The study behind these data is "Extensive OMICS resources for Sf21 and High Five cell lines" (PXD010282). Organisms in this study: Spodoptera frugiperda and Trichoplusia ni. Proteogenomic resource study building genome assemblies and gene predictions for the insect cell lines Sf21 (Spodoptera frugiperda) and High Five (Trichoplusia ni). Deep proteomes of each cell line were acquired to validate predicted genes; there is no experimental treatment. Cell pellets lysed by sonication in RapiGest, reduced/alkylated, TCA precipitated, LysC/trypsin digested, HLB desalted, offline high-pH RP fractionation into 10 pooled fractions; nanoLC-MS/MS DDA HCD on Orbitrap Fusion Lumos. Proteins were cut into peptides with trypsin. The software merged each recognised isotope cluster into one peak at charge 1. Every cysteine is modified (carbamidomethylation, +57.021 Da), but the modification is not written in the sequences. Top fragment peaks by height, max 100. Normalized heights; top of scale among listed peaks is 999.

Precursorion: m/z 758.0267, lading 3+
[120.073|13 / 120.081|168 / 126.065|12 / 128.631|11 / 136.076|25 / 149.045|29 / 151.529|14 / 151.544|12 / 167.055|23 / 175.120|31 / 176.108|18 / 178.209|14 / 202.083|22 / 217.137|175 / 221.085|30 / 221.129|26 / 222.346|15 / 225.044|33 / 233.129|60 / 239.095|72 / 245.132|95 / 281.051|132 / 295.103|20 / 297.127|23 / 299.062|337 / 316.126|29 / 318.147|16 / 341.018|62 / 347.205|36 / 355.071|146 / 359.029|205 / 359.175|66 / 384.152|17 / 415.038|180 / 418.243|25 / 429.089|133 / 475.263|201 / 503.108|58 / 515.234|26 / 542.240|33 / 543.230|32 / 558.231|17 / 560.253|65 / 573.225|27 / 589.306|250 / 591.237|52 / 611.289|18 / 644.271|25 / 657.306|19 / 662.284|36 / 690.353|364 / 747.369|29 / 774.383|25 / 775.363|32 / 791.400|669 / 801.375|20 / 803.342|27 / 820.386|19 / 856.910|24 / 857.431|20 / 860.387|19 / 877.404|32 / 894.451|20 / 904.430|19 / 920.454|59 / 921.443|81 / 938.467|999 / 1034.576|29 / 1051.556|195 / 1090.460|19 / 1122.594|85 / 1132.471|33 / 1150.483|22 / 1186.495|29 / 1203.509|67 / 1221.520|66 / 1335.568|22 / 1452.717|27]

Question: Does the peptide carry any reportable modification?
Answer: Modified: yes (deamidation on N9).

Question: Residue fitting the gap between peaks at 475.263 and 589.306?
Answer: They sit 114.043 apart, and that matches asparagine (N) (residue mass 114.043).

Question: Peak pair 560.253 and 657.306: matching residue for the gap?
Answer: Difference 97.053, in line with proline (P) (residue mass 97.053).

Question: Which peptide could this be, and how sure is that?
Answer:
1. MINSNPYGN(deam)GTAIFTTNGATAR | 95%

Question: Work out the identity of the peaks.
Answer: 120.081 is F immonium; 136.076 is Y immonium; 175.120 is y1; 202.083 is int NS; 217.137 is a2; 245.132 is b2; 316.126 is int NSN; 318.147 is int PYG; 347.205 is y3; 359.175 is b3; 418.243 is y4; 475.263 is y5; 542.240 is b5-18; 543.230 is b5-17; 560.253 is b5; 589.306 is y6; 657.306 is b6; 690.353 is y7; 774.383 is y8-17; 791.400 is y8; 803.342 is b7-17; 856.910 is y17^2; 920.454 is y9-18; 921.443 is y9-17; 938.467 is y9; 1051.556 is y10; 1122.594 is y11; 1132.471 is b11-18; 1150.483 is b11; 1203.509 is b12-18; 1221.520 is b12; 1452.717 is y15

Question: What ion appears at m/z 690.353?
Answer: m/z 690.353 = y7; the last 7 residues (TNGATAR), charge 1+.

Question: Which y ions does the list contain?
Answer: y1, y3, y4, y5, y6, y7, y8, y9, y10, y11, y15 and y17.

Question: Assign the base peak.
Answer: Ion y9 is the peak at m/z 938.467: the last 9 residues (FTTNGATAR), charge 1+.

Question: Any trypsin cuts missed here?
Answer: No.